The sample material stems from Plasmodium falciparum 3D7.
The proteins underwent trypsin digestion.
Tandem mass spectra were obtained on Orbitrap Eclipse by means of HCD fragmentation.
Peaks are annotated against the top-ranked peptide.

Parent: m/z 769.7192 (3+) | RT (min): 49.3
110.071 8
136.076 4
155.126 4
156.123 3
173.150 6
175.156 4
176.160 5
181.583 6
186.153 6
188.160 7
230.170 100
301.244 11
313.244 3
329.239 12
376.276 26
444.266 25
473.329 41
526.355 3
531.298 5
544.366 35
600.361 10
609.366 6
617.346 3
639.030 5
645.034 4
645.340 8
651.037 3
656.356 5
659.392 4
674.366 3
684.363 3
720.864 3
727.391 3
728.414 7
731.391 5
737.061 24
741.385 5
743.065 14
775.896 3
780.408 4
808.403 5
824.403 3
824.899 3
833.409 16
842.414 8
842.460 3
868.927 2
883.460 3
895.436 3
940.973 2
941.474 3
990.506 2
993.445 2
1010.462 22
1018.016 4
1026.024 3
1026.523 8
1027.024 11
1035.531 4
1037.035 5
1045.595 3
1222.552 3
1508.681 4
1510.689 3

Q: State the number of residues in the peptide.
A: 14 amino acid residues.

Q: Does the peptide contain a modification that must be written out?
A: Yes, namely a TMT 6/10/11-plex tag on the N-terminus, a TMT 6/10/11-plex tag on K8, phosphorylation on S10 and a TMT 6/10/11-plex tag on K14.

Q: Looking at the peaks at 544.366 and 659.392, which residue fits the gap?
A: The gap amounts to 115.026; the matching residue is aspartate (D) at residue mass 115.027.

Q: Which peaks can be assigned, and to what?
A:
m/z 376.276: y1 +K[TMT6plex]
m/z 473.329: y2 +P
m/z 544.366: y3 +A
m/z 659.392: y4 +D
m/z 329.239: b1 +[TMT6plex]-V
m/z 444.266: b2 +D
m/z 531.298: b3 +S
m/z 645.340: b4 +N
m/z 808.403: b5 +Y
m/z 895.436: b6 +S
m/z 1010.462: b7 +D
m/z 684.363: b8^2 +K[TMT6plex]
m/z 741.385: b9^2 +N
m/z 526.355: y3-H2O
m/z 728.414: y5-H3PO4
m/z 842.460: y6-H3PO4
m/z 600.361: y7-H3PO4^2
m/z 883.460: y12-H3PO4^2
m/z 940.973: y13-H3PO4^2
m/z 993.445: b7-NH3
m/z 775.896: b10-H3PO4^2
m/z 833.409: b11-H3PO4^2
m/z 868.927: b12-H3PO4^2
m/z 301.244: a1
m/z 617.346: a4
m/z 780.408: a5
m/z 737.061: p-H3PO4^3
m/z 674.366: SDK[TMT6plex]N internal
m/z 136.076: immonium Y
m/z 230.170: intact tag
m/z 941.474: y13-H3PO4^2 13C

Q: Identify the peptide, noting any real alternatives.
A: [TMT6plex]-VDSNYSDK[TMT6plex]NS[Phospho]DAPK[TMT6plex] [99%]

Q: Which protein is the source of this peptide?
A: Uncharacterized protein (PF3D7_0918700, Q8I2W6), residues 520 to 533.

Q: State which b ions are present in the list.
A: b1, b2, b3, b4, b5, b6, b7, b8 and b9.

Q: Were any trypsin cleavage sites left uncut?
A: Cleavage did not occur after K8; the total is 1.

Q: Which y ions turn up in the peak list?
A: y1, y2, y3 and y4.